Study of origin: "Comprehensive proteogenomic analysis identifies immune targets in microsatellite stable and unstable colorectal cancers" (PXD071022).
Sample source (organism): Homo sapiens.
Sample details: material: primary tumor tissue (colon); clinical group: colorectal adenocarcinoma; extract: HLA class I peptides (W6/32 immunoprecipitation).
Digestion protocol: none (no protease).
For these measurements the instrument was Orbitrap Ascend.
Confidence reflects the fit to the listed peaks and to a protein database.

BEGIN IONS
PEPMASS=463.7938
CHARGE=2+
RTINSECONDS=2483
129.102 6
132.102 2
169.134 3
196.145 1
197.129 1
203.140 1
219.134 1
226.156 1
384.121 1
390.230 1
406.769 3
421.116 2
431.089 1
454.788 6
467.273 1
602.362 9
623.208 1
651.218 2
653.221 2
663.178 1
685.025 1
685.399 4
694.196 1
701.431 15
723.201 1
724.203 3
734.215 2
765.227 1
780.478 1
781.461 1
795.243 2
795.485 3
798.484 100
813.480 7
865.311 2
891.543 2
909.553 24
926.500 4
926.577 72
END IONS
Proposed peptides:
* KPVNRISL | very strong, 99%
Calculated monoisotopic mass: 925.5709 Da; Matched intensity: 74%; Bonds covered: 5 of 7; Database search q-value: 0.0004; Measured neutral mass: 925.573 Da
Peak labels: y7 798.484, p 926.577, y6 701.431, y5 602.362, p-H2O²⁺ 454.788, b7 795.485, PV-CO internal 169.134, y1 132.102, b2 226.156, y2 219.134, y7-NH3 781.461, y7-H2O 780.478, PV internal 197.129, PVNR internal 467.273